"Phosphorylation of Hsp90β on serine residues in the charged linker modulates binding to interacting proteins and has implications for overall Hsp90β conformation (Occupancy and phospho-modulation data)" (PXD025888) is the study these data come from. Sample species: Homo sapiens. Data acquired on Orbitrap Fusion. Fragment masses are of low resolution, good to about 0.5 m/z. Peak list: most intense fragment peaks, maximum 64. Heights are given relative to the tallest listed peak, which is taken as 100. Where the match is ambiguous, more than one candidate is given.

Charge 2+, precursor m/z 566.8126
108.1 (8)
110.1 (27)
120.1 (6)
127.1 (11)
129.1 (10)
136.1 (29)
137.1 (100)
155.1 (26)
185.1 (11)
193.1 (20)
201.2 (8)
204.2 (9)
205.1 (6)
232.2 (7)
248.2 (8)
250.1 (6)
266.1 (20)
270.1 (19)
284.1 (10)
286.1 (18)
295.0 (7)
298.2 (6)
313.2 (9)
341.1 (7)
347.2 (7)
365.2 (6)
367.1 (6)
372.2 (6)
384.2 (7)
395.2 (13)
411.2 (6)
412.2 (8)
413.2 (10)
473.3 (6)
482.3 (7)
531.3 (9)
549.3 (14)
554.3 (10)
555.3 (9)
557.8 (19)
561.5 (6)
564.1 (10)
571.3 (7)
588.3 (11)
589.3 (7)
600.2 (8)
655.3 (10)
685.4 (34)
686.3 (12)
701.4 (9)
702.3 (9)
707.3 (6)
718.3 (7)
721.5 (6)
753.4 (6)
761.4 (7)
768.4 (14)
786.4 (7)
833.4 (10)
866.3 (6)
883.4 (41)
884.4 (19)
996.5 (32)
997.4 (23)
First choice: K[Label:13C(6)15N(2)]LDLNQEEK[Label:13C(6)15N(2)]
Certainty: 0.99
Modified residues: a heavy SILAC label on K1 and a heavy SILAC label on K9
Elemental formula: C35[13C]12H81N9[15N]4O18
Calculated mass: 1131.6107 Da
Intensity explained: 44%
Protein: DNA repair protein XRCC1 (XRCC1, P18887)
Observed mass: 1131.611 Da
Fragment assignments: {"155.1": "y(1)", "284.1": "y(2)", "413.2": "y(3)", "655.3": "y(5)", "768.4": "y(6)", "883.4": "y(7)", "996.5": "y(8)", "250.1": "b(2)", "365.2": "b(3)", "137.1": "y(1)-H2O", "266.1": "y(2)-H2O", "395.2": "y(3)-H2O", "866.3": "y(7)-NH3", "232.2": "b(2)-H2O", "347.2": "b(3)-H2O", "557.8": "precursor-H2O²⁺", "884.4": "y(7) iso1", "997.4": "y(8) iso1"}